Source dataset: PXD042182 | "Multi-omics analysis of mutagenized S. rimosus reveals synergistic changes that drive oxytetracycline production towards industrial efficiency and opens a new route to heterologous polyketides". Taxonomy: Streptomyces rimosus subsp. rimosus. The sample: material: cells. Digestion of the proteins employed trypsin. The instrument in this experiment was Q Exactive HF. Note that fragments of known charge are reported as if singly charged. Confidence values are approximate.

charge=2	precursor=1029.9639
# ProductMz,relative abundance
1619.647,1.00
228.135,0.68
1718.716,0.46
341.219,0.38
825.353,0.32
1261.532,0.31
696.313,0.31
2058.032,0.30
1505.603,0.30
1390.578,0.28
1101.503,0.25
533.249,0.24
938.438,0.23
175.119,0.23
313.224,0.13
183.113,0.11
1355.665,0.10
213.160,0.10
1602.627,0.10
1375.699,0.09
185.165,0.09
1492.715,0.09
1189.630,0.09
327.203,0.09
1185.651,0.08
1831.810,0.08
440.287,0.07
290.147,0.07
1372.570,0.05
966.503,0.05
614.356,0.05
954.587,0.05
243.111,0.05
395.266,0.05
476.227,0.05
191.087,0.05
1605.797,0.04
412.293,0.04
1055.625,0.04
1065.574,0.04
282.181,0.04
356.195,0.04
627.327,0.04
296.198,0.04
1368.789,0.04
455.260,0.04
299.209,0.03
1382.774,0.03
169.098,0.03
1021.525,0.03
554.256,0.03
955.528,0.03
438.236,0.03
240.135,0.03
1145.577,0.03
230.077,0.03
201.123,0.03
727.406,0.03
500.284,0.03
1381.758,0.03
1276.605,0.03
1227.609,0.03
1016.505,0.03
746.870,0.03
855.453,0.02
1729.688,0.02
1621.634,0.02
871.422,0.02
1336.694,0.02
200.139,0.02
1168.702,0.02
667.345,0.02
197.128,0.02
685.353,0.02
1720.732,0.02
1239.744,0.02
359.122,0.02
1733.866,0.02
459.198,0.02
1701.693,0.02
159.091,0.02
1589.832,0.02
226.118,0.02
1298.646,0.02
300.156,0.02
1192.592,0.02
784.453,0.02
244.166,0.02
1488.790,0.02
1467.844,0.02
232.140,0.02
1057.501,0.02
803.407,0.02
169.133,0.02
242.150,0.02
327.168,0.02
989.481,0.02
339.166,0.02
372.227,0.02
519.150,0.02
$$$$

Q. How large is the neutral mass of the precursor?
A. Multiplying (m/z − 1.00728) by 2 gives a neutral mass of 2057.913 Da.

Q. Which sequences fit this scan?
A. GAVLVNDEC(cam)YIEYGWDR, 0.99

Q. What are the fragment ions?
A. imm(W) = 159.09; y1 = 175.12; internal VL-28 = 185.17; a3 = 200.14; internal VL = 213.16; b3 = 228.14; internal ND = 230.08; y2 = 290.15; a4 = 313.22; internal LVN = 327.20; b4 = 341.22; internal NDE = 359.12; a5 = 412.29; b5 = 440.29; y3-17 = 459.20; y3 = 476.23; internal NDEC(cam) = 519.15; y4 = 533.25; y5 = 696.31; y6 = 825.35; y7 = 938.44; y8 = 1101.50; y9 = 1261.53; y10-18 = 1372.57; y10 = 1390.58; y11 = 1505.60; y12-17 = 1602.63; y12 = 1619.65; y13-17 = 1701.69; y13 = 1718.72; y14 = 1831.81

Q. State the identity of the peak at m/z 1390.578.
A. The peak at m/z 1390.578 is y10: the last 10 residues (ECYIEYGWDR), charge 1+.

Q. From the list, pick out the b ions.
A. b3, b4 and b5.

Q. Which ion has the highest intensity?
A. mz=1619.647; ion=y12; description=the last 12 residues (NDECYIEYGWDR), charge 1+

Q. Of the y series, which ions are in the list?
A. y1, y2, y3, y4, y5, y6, y7, y8, y9, y10, y11, y12, y13 and y14.